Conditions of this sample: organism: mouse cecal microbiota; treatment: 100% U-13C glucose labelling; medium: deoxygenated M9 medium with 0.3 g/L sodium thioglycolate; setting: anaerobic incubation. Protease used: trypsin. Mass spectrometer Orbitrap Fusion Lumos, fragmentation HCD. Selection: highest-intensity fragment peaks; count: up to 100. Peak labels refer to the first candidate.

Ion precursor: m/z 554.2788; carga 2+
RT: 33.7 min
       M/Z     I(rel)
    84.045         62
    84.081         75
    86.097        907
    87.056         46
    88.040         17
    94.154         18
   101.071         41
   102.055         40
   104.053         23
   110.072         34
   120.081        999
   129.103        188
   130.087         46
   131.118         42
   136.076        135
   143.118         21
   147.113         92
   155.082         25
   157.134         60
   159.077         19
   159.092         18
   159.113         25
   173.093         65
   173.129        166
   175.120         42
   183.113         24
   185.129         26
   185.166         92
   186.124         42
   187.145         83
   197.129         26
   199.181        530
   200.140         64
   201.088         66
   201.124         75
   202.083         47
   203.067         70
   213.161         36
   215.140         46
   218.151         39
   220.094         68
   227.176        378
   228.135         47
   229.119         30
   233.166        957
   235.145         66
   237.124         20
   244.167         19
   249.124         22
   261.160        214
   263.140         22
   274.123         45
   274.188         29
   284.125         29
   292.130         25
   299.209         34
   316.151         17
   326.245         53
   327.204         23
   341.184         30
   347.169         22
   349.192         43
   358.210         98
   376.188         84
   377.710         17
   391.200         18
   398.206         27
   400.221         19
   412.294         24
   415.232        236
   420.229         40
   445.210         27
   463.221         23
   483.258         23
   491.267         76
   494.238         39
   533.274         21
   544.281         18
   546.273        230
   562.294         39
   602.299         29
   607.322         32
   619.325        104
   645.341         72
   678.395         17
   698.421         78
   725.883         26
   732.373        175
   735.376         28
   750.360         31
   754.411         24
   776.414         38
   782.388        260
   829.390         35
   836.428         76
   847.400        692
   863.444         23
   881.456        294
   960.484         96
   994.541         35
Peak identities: 147.11 (y1); 358.21 (y3); 415.23 (y4); 546.27 (y5); 645.34 (y6); 732.37 (y7); 960.48 (y9); 261.16 (b2); 376.19 (b3); 463.22 (b4); 562.29 (b5); 847.40 (b8); 129.10 (y1-H2O); 130.09 (y1-NH3); 341.18 (y3-NH3); 398.21 (y4-NH3); 445.21 (b4-H2O); 544.28 (b5-H2O); 829.39 (b8-H2O); 233.17 (a2); 155.08 (int(GP)); 201.12 (int(LD-CO)); 203.07 (int(DS)); 229.12 (int(LD)); 316.15 (int(LDS)); 84.08 (imm(K-NH3)); 86.10 (imm(L/I)); 87.06 (imm(N)); 88.04 (imm(D)); 104.05 (imm(M)); 120.08 (imm(F))
Potential peptides:
  FLDSVMGPNK (confident)
Modifications: none | Elemental formula: C49H78N12O15S | Theoretical neutral mass: 1106.5430 Da | Precursor mass error: +0.0 ppm | Explained intensity: 57%
Probably mixed in: LLVYQAAMAK, 2+, precursor 554.32. Ions: 218.15 (y2); 227.18 (b2); 326.25 (b3); 349.19 (y3); 420.23 (y4); 491.27 (y5); 619.33 (y6); 782.39 (y7); 881.46 (y8); 994.54 (y9)